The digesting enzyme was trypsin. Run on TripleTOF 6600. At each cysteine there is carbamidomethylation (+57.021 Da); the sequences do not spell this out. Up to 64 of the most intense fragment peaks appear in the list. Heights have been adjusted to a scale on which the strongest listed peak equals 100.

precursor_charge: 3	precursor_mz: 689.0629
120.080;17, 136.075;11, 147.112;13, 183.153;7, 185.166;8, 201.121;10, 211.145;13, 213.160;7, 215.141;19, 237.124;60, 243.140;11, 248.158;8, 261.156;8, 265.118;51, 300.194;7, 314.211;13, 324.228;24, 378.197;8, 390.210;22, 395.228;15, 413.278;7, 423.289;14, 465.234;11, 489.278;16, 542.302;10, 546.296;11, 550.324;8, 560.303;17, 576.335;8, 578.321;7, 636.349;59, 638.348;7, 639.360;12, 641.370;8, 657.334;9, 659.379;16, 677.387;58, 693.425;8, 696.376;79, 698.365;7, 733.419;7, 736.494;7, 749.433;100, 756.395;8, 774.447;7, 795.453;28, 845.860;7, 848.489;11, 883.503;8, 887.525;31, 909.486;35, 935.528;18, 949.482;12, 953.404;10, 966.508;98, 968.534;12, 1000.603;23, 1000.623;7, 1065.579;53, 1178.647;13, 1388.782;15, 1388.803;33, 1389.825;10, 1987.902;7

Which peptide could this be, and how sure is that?
1. TYLSLVPLLVGNVGMIFTK: very strong, 99%

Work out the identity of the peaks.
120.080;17 immonium F, 136.075;11 immonium Y, 147.112;13 y1, 183.153;7 ?, 185.166;8 internal-LV-CO, 201.121;10 ?, 211.145;13 internal-PL, 213.160;7 internal-LV, 215.141;19 ?, 237.124;60 a2, 243.140;11 ?, 248.158;8 y2, 261.156;8 ?, 265.118;51 b2, 300.194;7 internal-SLV, 314.211;13 ?, 324.228;24 internal-PLL, 378.197;8 b3, 390.210;22 ?, 395.228;15 y3, 413.278;7 internal-LSLV, 423.289;14 ?, 465.234;11 b4, 489.278;16 ?, 542.302;10 ?, 546.296;11 ?, 550.324;8 a5, 560.303;17 b5-H2O, 576.335;8 ?, 578.321;7 b5, 636.349;59 ?, 638.348;7 ?, 639.360;12 y5, 641.370;8 ?, 657.334;9 ?, 659.379;16 b6-H2O, 677.387;58 b6, 693.425;8 ?, 696.376;79 y6, 698.365;7 ?, 733.419;7 ?, 736.494;7 ?, 749.433;100 ?, 756.395;8 ?, 774.447;7 b7, 795.453;28 y7, 845.860;7 ?, 848.489;11 ?, 883.503;8 ?, 887.525;31 b8, 909.486;35 y8, 935.528;18 ?, 949.482;12 y9-NH3, 953.404;10 ?, 966.508;98 y9, 968.534;12 ?, 1000.603;23 b9, 1000.623;7 ?, 1065.579;53 y10, 1178.647;13 y11, 1388.782;15 ?, 1388.803;33 y13, 1389.825;10 ?, 1987.902;7 ?

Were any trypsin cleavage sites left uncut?
None were missed.

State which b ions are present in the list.
b2, b3, b4, b5, b6, b7, b8 and b9.

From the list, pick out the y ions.
y1, y2, y3, y5, y6, y7, y8, y9, y10, y11 and y13.